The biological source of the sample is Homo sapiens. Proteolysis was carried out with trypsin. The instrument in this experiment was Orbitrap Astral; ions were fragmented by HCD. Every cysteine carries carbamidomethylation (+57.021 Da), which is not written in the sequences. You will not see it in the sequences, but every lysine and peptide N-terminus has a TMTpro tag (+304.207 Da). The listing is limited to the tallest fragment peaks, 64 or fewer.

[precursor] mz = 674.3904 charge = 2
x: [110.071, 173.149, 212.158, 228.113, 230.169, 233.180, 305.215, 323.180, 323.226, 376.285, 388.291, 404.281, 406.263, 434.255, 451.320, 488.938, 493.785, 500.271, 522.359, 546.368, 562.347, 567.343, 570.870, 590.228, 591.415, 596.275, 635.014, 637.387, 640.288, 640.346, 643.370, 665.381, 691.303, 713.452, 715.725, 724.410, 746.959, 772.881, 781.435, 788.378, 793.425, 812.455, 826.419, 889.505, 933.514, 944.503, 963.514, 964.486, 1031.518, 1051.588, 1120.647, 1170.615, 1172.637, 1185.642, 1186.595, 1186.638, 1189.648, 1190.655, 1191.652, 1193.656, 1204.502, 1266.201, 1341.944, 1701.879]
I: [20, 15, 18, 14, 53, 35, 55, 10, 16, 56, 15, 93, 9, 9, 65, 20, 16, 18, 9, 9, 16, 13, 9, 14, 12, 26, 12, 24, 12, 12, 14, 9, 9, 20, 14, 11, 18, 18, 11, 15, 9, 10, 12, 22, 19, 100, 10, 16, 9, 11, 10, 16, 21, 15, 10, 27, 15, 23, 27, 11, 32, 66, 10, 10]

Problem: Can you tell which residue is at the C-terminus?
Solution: K, that is, lysine.

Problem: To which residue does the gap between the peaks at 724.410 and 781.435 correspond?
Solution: The match is glycine (G): gap 57.025, residue mass 57.021.

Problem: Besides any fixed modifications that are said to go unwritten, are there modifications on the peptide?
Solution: No reportable modification.

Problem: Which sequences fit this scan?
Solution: {"VYGSGEK": 0.99}

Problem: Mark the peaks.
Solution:
451.320 y1+
637.387 y3+
724.410 y4+
781.435 y5+
944.503 y6+
404.281 b1+
567.343 b2+
562.347 y2-H2O+
376.285 a1+
665.381 precursor-H2O++
305.215 whole tag

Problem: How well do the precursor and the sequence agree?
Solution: The error is -2.1 ppm relative to the theoretical m/z of 674.3918.

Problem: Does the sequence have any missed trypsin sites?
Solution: None were missed.

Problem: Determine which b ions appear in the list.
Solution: b1 and b2.